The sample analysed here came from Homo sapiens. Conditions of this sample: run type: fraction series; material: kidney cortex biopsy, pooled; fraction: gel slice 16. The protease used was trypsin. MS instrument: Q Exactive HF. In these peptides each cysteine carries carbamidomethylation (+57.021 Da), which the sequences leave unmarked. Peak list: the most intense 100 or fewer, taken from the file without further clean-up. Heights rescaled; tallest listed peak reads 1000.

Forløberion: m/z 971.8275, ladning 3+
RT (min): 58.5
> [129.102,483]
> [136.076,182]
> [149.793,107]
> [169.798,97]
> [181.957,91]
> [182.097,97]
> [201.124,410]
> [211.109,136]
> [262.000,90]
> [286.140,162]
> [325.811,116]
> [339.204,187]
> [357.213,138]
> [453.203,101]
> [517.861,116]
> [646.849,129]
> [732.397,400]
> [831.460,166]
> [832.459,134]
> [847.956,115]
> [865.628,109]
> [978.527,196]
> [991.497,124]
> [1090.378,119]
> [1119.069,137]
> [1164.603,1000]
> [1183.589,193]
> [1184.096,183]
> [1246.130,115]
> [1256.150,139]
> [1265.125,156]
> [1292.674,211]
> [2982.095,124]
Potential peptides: {"EVGVYEALKDDSW[+15.9949]LKGEFVTTVQQR": "35%"}
Precursor neutral mass: 2912.461 Da
Peaks accounted for: 732.397 y6, 831.460 y7, 978.527 y8, 1164.603 y10, 1292.674 y11, 646.849 y11^2+, 847.956 y14^2+, 1119.069 y19^2+, 1183.589 y20^2+, 1265.125 y21^2+, 286.140 b3, 1256.150 y21-H2O^2+, 211.109 b2-H2O, 201.124 a2, 357.213 LKD internal, 136.076 immonium Y, 832.459 y7 iso1, 1184.096 y20^2+ iso1